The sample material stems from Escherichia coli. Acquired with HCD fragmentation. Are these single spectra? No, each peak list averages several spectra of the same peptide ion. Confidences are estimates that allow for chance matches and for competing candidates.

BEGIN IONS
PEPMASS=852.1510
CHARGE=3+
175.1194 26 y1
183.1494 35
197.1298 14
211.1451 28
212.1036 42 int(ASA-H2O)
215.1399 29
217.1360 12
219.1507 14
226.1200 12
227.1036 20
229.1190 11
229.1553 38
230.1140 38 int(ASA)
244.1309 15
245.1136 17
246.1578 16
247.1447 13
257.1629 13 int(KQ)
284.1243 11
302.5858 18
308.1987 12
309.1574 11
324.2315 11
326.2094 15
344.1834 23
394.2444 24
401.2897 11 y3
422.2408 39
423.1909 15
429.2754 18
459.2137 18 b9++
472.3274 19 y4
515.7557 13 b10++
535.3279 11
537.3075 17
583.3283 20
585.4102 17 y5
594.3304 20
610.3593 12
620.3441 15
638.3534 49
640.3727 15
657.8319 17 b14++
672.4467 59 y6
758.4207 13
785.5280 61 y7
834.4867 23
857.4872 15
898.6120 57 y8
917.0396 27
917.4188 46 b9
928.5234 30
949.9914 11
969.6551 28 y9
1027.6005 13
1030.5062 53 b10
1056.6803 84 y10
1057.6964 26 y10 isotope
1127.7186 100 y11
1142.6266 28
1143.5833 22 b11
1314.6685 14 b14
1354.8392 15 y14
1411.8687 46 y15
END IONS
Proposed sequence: MGSNKQEAAIIGGGIASALLSLALLR, probability 0.99
Mods: none; Chemical formula: C111H196N32O34S; Calculated mass: 2553.4312 Da; Intensity explained: 51%